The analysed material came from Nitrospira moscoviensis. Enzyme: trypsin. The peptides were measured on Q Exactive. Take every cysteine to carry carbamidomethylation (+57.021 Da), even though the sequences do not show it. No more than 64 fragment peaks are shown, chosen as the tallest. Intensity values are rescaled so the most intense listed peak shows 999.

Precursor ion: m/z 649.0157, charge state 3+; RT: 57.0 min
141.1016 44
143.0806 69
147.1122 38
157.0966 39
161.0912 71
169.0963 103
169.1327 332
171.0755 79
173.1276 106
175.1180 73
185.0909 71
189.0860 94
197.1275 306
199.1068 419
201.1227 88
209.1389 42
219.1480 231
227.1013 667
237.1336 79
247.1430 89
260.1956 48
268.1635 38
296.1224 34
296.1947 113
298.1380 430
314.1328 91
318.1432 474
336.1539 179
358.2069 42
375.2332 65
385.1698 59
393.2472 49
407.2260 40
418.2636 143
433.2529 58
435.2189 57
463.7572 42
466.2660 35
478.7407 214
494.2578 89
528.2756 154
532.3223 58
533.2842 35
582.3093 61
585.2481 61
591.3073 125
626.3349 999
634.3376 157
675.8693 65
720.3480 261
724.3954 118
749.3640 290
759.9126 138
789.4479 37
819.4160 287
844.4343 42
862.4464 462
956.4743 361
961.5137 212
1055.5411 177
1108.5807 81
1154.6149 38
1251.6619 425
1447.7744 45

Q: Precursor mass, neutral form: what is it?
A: 1944.025 Da, which is the difference m/z − 1.00728 multiplied by 3.

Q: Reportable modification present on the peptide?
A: Modifications to report: none.

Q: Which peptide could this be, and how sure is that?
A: ISPEAPVPVVHVESESLR
Reliability: 0.99
Runners-up: none found

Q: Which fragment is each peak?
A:
173.1276,a2
175.1180,y1
201.1227,b2
268.1635,APV internal
296.1224,SPE-H2O internal
296.1947,VPV internal
298.1380,PEA internal
314.1328,SPE internal
358.2069,y3-NH3
375.2332,y3
385.1698,SPEA internal
393.2472,PVPV internal
433.2529,PVVH internal
478.7407,y8^2
494.2578,PEAPV internal
528.2756,y9^2
532.3223,PVVHV internal
582.3093,y16^3
591.3073,y5
626.3349,y11^2
675.8693,y12^2
720.3480,y6
724.3954,y13^2
759.9126,y14^2
819.4160,y7
956.4743,y8
1055.5411,y9
1154.6149,y10
1251.6619,y11
1447.7744,y13
Further peaks fit a co-eluting peptide: STFVIDTDGTLK, charge 2, m/z 648.84; its peaks: y1 147.1122, b2 189.0860, y2 260.1956, b3 336.1539, y4 418.2636, b4 435.2189, y6 634.3376, y7 749.3640, y8 862.4464, y9 961.5137, y10 1108.5807